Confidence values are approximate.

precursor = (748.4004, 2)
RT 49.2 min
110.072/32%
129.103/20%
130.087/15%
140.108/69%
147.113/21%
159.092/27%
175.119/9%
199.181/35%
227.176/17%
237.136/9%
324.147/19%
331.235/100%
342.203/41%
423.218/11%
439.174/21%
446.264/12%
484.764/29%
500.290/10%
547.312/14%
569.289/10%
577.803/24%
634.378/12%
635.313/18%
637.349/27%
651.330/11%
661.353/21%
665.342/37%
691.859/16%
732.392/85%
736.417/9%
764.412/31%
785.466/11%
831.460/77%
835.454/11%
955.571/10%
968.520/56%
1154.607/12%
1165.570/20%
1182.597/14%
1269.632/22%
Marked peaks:
110.07: immonium H
129.10: y1-H2O
130.09: y1-NH3
147.11: y1
159.09: immonium W
199.18: a2
227.18: b2
237.14: int HV
324.15: int WH
331.24: y2
342.20: b3
423.22: int WHV
439.17: int DWH
446.26: y3
484.76: y8^2
547.31: y4
569.29: y9-NH3^2
577.80: y9^2
635.31: y10^2
637.35: a5
661.35: y5
665.34: b5
691.86: y11^2
732.39: y6
736.42: a6
764.41: b6
831.46: y7
835.45: b7
968.52: y8
1154.61: y9
1165.57: b10
1269.63: y10
Best match: ILDWHVANTDK(prop)K
Probability: 90%
Chemical formula: C68H106N18O20
Share of listed intensity explained: 86%
Backbone bonds with an ion: 11 of 11
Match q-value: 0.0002
Protein match: Transaldolase (TALDO1, P37837)
Precursor neutral mass: 1494.786 Da
Order not shown by the fragments: none

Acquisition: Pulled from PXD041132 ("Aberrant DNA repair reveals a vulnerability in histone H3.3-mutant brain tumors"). Taxon: Homo sapiens. Digestion was done with trypsin. MS/MS on Q Exactive HF, fragmentation by HCD.